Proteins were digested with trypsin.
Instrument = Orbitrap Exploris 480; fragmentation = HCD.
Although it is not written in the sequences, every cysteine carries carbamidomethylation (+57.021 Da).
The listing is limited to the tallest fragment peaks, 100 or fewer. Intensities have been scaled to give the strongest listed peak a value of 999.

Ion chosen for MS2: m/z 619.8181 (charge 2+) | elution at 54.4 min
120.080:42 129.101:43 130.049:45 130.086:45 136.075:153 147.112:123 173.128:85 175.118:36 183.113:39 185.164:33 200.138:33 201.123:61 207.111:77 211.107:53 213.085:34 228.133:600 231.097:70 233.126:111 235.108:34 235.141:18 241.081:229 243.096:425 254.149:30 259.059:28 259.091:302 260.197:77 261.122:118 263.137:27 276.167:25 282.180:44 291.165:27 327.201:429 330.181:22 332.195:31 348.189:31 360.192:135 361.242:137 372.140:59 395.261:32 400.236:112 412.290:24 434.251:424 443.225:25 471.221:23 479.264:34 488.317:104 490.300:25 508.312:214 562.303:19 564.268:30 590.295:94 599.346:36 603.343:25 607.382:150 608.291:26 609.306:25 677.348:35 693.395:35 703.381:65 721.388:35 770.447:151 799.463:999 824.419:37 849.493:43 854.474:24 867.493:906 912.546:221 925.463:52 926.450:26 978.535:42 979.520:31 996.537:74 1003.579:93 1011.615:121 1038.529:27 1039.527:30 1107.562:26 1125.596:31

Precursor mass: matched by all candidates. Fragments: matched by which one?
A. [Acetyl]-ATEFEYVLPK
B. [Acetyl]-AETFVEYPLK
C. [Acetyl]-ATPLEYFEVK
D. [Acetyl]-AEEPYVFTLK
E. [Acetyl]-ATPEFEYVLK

Best fit: D
Matched b and y ion counts: 2 for A, 5 for B, 2 for C, 12 for D and 3 for E.

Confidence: confident
Peak labels:
ion	m/z
y1	147.112
y2	260.197
y3	361.242
y4	508.312
y5	607.382
y6	770.447
y7	867.493
y7++	434.251
y8	996.537
y9	1125.596
b2	243.096
b3	372.140
y1-H2O	129.101
y1-NH3	130.086
y4-H2O	490.300
y7-H2O	849.493
y8-H2O	978.535
y8-NH3	979.520
y9-H2O	1107.562
int(VFT-H2O)	330.181
int(VFT)	348.189
int(PYV)	360.192
int(PYVFTL)	721.388
imm F	120.080
imm Y	136.075